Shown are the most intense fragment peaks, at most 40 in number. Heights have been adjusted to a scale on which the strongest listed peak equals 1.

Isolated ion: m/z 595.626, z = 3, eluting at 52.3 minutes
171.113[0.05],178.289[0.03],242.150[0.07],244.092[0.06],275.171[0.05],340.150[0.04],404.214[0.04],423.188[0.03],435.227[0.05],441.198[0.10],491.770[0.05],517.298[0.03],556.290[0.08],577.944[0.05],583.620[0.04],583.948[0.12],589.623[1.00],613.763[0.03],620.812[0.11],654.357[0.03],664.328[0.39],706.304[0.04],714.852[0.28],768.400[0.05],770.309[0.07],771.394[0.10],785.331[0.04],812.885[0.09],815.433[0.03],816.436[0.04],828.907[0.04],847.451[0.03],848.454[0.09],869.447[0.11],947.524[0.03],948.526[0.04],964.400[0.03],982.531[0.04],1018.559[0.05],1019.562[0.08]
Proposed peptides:
1) QDLTSEEITNHIEAGK - 0.99
Mods: none
Chemical formula: C74H121N21O30
Explained intensity: 72%
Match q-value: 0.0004
Source protein: Recombination-associated protein RdgC (rdgC, Q8XEA1)
Position in protein: 212-227
Measured neutral mass: 1783.856 Da
Residues the ladder does not order: A14-K16
Fragment ions: 244.092 b2, 275.171 y3, 340.150 b3-NH3, 404.214 y4, 435.227 y8++, 441.198 b4-NH3, 491.770 y9++, 517.298 y5, 556.290 y10++, 589.623 p-H2O+++, 620.812 y11++, 654.357 y6, 664.328 y12++, 714.852 y13++, 768.400 y7, 771.394 y14++, 785.331 b7-H2O, 828.907 y15++, 869.447 y8, 982.531 y9

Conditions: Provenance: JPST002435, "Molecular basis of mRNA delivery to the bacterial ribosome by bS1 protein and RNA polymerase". Species: Escherichia coli. Recorded for this sample: fraction: peptide SEC fraction 11. The proteins were cleaved with trypsin. For these measurements the instrument was Orbitrap Fusion Lumos.